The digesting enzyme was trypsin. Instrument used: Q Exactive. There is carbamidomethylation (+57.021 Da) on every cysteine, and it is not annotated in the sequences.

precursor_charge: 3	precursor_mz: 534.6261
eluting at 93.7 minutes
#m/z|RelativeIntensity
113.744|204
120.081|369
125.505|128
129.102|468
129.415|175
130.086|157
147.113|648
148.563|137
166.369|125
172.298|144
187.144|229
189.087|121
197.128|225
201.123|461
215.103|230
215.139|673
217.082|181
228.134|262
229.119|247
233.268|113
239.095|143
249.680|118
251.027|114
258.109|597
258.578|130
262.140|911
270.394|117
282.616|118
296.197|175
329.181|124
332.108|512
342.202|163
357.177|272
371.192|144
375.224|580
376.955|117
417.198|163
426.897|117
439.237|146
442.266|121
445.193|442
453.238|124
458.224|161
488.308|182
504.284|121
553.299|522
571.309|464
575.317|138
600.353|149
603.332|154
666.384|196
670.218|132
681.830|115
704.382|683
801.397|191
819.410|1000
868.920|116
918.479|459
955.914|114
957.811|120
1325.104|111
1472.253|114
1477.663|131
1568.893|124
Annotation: y1-H2O at 129.102, y1-NH3 at 130.086, y1 at 147.113, a2 at 187.144, int DT-CO at 189.087, b2-H2O at 197.128, int TV at 201.123, int VD at 215.103, b2 at 215.139, int DT at 217.082, int VQ at 228.134, int DL at 229.119, int QE at 258.109, y2 at 262.140, b3-H2O at 296.197, int TVQ at 329.181, int DTD at 332.108, int EIV at 342.202, int VQE at 357.177, int QEI at 371.192, y3 at 375.224, b4 at 442.266, int DTDL at 445.193, int TVQE at 458.224, y4 at 488.308, b5-H2O at 553.299, b5 at 571.309, y5 at 603.332, b6-H2O at 666.384, y6 at 704.382, y7-H2O at 801.397, y7 at 819.410, y8 at 918.479
Top hit: LTVQEIVDTDLLDK (high)
PTMs: none | Chemical formula: C70H120N16O26 | Share of listed intensity explained: 74% | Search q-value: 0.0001 | Observed mass: 1600.856 Da | Order not shown by the fragments: L1-T2, V3-Q4